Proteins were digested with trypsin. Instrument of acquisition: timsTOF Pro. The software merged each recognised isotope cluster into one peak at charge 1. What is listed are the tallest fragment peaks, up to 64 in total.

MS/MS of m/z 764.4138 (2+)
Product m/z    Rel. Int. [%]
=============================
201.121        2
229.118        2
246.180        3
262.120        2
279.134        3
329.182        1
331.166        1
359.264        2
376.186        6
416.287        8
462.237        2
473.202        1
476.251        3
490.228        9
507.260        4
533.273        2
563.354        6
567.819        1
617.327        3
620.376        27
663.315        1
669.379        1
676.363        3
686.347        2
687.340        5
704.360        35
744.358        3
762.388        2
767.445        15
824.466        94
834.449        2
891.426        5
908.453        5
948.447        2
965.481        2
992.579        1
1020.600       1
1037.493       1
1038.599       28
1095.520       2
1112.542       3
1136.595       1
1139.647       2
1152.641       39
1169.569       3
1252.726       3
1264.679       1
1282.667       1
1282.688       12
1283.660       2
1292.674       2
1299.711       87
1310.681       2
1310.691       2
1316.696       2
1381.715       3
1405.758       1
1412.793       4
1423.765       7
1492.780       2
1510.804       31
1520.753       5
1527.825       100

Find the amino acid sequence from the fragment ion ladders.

Precursor record: m/z 764.4138 | charge 2+ | neutral mass 1526.813 Da.

y series read C-terminus first; origin at water plus a proton (19.018):
y2 246.180: +227.162 = possibly K + V
y3 359.264: +113.084 = L/I
y4 416.287: +57.023 = G
y5 563.354: +147.067 = F
y6 620.376: +57.022 = G
y7 767.445: +147.069 = F
y8 824.466: +57.021 = G
y ion 1038.599: +214.133 = possibly L/I + T
y ion 1152.641: +114.042 = N
y ion 1299.711: +147.070 = F
y ion 1412.793: +113.082 = L/I
Intact peptide (MH+) less the final y ion: 115.03 = D

b-ion ladder, read starting at the N-terminus, from a single proton (1.007):
b2 229.118: +228.111 = possibly D + L/I, or E + V, or M + P
b3 376.186: +147.068 = F
b4 490.228: +114.042 = N
b ion 704.360: +214.132 = possibly L/I + T
b ion 908.453: +204.093 = possibly F + G
b ion 965.481: +57.028 = G
b ion 1112.542: +147.061 = F
b ion 1169.569: +57.027 = G
b ion 1381.715: +212.146 = possibly L/I + V
Taking water and the last b ion from MH+ leaves 128.09 = K

b 1381.715 plus y 246.180 differs from the neutral mass plus two protons by 99.07 = V

These singly charged ions give only part of the sequence: DLFN<gap 214.132>GFGFGLVK. L is written for L/I.

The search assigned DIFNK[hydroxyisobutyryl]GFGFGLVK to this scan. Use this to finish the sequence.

214.132: K[hydroxyisobutyryl], 214.132 by calculation
Total: 1526.813 Da calculated, 1526.813 Da from the precursor.

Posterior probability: 90%
Explained peaks: 201.121 (a(2)); 229.118 (b(2)); 246.180 (y(2)); 262.120 (int(FN)); 329.182 (int(NK[hydroxyisobutyryl])); 359.264 (y(3)); 376.186 (b(3)); 416.287 (y(4)); 462.237 (a(4)); 473.202 (b(4)-NH3); 476.251 (int(FNK[hydroxyisobutyryl])); 490.228 (b(4)); 533.273 (int(FNK[hydroxyisobutyryl]G)); 563.354 (y(5)); 620.376 (y(6)); 676.363 (a(5)); 686.347 (b(5)-H2O); 687.340 (b(5)-NH3); 704.360 (b(5)); 744.358 (b(6)-NH3); 767.445 (y(7)); 824.466 (y(8)); 891.426 (b(7)-NH3); 908.453 (b(7)); 948.447 (b(8)-NH3); 965.481 (b(8)); 1038.599 (y(9)); 1095.520 (b(9)-NH3); 1112.542 (b(9)); 1152.641 (y(10)); 1169.569 (b(10)); 1282.688 (y(11)-NH3); 1299.711 (y(11)); 1381.715 (b(12)); 1412.793 (y(12)); 1527.825 (precursor)